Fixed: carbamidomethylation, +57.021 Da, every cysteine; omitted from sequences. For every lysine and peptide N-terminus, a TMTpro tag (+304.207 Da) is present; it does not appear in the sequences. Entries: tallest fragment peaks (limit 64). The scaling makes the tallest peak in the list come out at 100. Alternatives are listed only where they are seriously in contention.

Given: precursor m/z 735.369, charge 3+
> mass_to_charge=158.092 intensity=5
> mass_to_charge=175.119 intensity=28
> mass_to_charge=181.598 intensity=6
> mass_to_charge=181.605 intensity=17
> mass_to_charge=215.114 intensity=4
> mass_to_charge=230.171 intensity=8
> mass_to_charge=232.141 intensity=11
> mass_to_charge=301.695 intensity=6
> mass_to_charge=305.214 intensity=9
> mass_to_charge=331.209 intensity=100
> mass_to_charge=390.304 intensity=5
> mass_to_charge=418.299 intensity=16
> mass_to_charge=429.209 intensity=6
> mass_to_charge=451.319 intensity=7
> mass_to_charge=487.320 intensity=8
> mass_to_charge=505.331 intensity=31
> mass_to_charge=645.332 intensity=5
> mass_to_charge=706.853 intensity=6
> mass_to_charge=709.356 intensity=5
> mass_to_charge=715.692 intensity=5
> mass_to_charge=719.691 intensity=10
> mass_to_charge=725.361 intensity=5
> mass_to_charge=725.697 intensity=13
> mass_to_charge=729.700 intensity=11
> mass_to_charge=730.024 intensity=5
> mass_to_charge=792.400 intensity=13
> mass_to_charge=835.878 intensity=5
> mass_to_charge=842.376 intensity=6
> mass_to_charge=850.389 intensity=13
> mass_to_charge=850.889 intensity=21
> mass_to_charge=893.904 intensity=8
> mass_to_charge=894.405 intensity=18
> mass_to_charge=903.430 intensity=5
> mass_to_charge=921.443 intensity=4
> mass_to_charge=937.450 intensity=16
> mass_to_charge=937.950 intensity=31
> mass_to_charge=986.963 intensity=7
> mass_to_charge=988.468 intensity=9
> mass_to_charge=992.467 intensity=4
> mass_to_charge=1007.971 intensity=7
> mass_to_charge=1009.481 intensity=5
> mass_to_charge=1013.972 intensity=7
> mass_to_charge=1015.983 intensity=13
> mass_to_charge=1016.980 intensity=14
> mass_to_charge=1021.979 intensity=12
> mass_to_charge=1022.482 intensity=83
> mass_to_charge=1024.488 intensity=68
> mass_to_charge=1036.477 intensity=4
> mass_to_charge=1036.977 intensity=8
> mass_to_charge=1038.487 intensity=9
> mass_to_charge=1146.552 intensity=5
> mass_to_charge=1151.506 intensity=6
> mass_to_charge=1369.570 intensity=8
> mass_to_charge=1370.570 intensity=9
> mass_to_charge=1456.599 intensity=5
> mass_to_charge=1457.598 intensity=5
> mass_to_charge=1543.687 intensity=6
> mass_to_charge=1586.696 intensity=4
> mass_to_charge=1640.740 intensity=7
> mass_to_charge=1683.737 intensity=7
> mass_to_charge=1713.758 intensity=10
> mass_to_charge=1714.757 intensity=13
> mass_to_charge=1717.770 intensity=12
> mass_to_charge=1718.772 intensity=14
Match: unidentified
Neutral mass: 2203.085 Da

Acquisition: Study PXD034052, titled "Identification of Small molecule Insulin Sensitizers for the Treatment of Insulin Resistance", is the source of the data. Sample from Mus musculus. Sample details: multiplex: pooled TMTpro-16plex channels of mixed experimental conditions. The enzyme used for digestion was trypsin. Which instrument and fragmentation? Orbitrap Eclipse and HCD.